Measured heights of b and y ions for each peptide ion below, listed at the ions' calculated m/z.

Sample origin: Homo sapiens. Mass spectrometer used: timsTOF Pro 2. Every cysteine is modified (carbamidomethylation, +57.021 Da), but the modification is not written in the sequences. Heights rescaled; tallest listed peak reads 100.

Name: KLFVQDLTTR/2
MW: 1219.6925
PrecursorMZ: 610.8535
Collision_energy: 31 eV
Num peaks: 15
242.186 2 b2
276.167 12 y2
377.214 24 y3
389.255 31 b3
488.323 20 b4
490.298 27 y4
605.325 14 y5
616.382 22 b5
731.409 24 b6
733.384 36 y6
832.452 41 y7
844.493 22 b7
945.540 3 b8
979.521 100 y8
1092.605 41 y9

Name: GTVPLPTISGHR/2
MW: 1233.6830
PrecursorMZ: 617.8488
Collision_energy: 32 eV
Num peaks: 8
355.198 24 b4
456.231 37 y4
468.282 33 b5
569.315 21 y5
670.363 15 y6
767.416 100 y7
880.500 20 y8
977.553 71 y9

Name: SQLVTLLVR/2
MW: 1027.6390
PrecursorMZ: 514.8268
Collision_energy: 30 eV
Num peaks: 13
216.098 12 b2
274.187 16 y2
329.182 52 b3
387.271 12 y3
428.250 15 b4
500.355 19 y4
529.298 5 b5
601.403 100 y5
642.382 3 b6
700.472 70 y6
755.466 18 b7
813.556 100 y7
941.614 13 y8

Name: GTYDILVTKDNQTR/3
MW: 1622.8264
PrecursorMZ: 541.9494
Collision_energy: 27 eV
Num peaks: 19
276.167 6 y2
431.723 38 y7^2
437.167 25 b4
481.257 51 y8^2
518.268 27 y4
537.799 89 y9^2
550.251 56 b5
594.341 36 y10^2
633.295 43 y5
651.854 100 y11^2
663.335 12 b6
733.386 97 y12^2
761.390 43 y6
762.403 28 b7
862.438 58 y7
863.451 32 b8
961.506 22 y8
1074.590 32 y9
1187.674 6 y10